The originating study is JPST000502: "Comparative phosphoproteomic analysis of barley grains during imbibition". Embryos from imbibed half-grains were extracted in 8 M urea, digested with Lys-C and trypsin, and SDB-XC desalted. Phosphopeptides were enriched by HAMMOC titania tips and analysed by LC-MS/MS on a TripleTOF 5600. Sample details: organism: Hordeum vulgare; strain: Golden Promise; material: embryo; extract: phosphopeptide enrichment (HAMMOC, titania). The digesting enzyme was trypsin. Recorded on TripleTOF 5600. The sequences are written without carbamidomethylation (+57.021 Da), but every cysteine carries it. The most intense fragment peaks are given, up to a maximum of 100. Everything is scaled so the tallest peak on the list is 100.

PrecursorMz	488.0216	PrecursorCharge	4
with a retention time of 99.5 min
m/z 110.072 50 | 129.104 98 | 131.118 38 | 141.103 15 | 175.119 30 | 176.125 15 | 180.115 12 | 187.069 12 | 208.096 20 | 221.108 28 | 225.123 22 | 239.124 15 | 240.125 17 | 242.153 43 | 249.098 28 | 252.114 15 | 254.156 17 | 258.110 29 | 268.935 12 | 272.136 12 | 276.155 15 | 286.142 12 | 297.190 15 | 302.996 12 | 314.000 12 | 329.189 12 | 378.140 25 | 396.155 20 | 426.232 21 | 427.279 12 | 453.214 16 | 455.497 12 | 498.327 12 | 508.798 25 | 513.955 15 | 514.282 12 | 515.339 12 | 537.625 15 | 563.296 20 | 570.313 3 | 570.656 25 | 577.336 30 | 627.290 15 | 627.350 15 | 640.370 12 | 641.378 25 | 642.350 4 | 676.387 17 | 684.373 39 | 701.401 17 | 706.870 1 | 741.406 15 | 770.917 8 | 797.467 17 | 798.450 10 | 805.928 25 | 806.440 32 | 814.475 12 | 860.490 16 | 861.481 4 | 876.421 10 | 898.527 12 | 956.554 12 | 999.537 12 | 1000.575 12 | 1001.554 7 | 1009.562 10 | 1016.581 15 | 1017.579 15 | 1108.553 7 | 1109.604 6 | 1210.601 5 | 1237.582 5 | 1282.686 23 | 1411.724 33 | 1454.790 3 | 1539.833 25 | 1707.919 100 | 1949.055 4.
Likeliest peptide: IQPAKEEHTTLGEALRR
Est. probability: 0.99
Also possible: none in contention
Modified residues: none; Calculated mass: 1948.0490 Da; Precursor error: +4.2 ppm; Matched intensity: 45%; Cleavages seen: 11 of 16; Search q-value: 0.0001; Measured neutral mass: 1948.057 Da; Stretches of unproven order: I1-Q2, G12-E13, A14-R16
Matched peaks:
imm(H)	110.072
y1	175.119
b2-17	225.123
b2	242.153
internal-GEA	258.110
internal-PAK	297.190
internal-PAKE	426.232
y3-17	427.279
y9^2+	508.798
y13^3+	513.955
y4	515.339
y14^3+	537.625
y10^2+	577.336
y5-17	627.350
y6-17	684.373
y6	701.401
y7-17	797.467
y14^2+	805.928
y7	814.475
y8-17	898.527
y9	1016.581
y9 isotope	1017.579
y11	1282.686
y12	1411.724
y13	1539.833
y15	1707.919
precursor	1949.055